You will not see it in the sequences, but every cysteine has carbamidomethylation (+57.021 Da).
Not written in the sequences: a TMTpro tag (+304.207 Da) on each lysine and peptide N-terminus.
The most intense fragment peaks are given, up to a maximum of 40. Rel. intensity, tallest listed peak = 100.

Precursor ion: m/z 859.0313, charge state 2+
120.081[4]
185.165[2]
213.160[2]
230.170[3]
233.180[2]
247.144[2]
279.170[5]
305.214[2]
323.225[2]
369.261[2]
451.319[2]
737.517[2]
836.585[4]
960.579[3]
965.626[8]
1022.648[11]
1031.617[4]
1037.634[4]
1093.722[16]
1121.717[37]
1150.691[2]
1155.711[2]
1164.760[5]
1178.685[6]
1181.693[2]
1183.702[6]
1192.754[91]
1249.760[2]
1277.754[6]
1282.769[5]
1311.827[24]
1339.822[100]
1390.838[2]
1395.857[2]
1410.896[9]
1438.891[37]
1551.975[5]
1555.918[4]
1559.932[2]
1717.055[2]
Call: KVEGVAFVLF
Reliability: very strong, 99%
Mods: only the fixed ones; Theoretical neutral mass: 1716.0471 Da; Precursor error: +0.5 ppm; Source protein: Complement C3 (C3, A0A9F2KVZ1); Location: 259-268; Taxon: Python bivittatus; Cleavage: one end was not made by the enzyme
Identified fragments: 120.08 (imm F), 185.17 (internal VL-CO), 213.16 (internal VL), 247.14 (internal FV), 279.17 (y2), 305.21 (whole tag), 737.52 (b1), 836.59 (b2), 965.63 (b3), 1022.65 (b4), 1093.72 (a5), 1121.72 (b5), 1164.76 (a6), 1192.75 (b6), 1311.83 (a7), 1339.82 (b7), 1410.90 (a8), 1438.89 (b8), 1551.98 (b9), 1717.06 (precursor)

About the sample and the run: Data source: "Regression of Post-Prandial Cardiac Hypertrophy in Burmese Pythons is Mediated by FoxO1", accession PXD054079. Sample source (organism): Python bivittatus. Conditions of this sample: material: heart ventricle tissue; mixed: pooled feeding timepoints (TMT multiplex). The protease here was trypsin. Measured on Q Exactive HF-X. The peak lists were processed by MaxQuant, which moves fragments of known charge to their 1+ m/z.